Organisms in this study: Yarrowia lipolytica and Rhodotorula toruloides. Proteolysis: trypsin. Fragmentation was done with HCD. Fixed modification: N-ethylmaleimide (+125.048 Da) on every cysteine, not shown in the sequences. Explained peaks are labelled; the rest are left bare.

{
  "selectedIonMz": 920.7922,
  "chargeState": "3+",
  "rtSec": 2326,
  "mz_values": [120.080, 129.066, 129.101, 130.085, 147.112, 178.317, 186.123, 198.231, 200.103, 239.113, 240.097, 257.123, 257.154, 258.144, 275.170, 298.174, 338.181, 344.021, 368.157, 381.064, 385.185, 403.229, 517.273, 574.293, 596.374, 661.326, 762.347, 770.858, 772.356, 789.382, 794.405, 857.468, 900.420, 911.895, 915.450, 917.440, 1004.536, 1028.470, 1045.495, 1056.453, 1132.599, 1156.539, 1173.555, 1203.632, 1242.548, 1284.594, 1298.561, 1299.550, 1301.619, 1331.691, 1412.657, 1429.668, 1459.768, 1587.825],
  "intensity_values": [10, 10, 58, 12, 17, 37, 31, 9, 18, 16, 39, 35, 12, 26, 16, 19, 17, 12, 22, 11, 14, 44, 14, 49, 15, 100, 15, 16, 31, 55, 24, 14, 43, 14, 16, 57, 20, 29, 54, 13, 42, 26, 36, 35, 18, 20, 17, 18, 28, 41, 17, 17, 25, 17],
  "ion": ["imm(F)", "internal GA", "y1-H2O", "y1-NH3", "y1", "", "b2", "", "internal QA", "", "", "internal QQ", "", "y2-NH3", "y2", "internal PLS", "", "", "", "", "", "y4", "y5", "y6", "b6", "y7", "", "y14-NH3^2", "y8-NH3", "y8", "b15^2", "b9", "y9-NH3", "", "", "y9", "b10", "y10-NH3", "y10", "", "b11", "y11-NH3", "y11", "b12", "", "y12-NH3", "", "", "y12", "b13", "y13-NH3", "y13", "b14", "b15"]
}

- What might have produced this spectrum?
  GKPLSLSSSFQAQQQQQQQSGNGAQK - 99%

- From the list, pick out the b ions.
  b2, b6, b9, b10, b11, b12, b13, b14 and b15.